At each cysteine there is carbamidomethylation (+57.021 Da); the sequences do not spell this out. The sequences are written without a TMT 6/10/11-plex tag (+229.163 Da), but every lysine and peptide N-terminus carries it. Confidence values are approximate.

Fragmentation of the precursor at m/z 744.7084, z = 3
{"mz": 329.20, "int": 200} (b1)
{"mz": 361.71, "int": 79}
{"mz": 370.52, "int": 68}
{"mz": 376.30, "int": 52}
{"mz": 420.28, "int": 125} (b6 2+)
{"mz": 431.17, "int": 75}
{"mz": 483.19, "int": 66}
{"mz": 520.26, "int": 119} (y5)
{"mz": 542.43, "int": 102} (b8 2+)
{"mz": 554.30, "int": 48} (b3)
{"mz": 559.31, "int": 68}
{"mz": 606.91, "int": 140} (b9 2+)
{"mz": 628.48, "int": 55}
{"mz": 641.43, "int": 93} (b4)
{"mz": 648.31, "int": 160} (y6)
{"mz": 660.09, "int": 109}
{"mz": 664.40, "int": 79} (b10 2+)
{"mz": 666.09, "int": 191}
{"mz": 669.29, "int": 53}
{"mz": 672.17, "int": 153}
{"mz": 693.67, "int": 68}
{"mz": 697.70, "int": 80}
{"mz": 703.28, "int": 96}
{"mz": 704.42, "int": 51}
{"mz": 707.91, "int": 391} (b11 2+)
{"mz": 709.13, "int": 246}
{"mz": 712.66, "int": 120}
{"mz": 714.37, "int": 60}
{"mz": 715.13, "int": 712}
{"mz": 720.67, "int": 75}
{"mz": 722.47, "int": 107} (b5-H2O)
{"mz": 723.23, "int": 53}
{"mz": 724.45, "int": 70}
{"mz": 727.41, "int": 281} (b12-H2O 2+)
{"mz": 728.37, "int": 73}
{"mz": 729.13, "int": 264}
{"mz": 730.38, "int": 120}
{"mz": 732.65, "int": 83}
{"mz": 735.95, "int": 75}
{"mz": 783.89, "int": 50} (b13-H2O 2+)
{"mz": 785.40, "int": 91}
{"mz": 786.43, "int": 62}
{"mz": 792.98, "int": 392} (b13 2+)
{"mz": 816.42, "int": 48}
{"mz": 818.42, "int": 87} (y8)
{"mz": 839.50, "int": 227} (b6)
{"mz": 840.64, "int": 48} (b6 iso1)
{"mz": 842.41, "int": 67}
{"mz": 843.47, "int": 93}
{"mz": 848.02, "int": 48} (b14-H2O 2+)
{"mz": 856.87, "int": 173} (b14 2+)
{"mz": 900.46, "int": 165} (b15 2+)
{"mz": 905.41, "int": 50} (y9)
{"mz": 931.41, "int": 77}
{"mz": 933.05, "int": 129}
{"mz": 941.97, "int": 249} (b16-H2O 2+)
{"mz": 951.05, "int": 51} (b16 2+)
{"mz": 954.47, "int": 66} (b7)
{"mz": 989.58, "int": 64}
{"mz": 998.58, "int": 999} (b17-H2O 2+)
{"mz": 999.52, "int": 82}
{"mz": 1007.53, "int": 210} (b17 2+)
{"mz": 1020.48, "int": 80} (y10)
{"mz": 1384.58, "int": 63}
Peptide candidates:
* VPQSVVDEEDSGLQSTLEA, probability 0.90
PTMs: only the fixed ones
Formula: C91[13C]4H155N22[15N]O38
Mass error: +1.2 ppm
Cleavages seen: 14 of 18
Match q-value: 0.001
Organism: Homo sapiens
Neutral mass: 2231.103 Da
Specificity: one end was not made by the enzyme

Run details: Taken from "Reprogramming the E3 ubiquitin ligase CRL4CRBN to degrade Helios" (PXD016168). Sample species: Homo sapiens. Conditions of this sample: run type: fraction series; strain: Jurkat; material: cells; health: T-cell acute lymphoblastic leukemia cell line; time: 4 hours; tmt channels: vehicle (DMSO) x3, ALV1 1 µM, ALV2 1 µM; fraction: 4. Enzymatic digestion was performed using trypsin. Peptides were fragmented with CID and the spectra were recorded on Orbitrap Fusion Lumos. Fragment masses are of low resolution, good to about 0.5 m/z.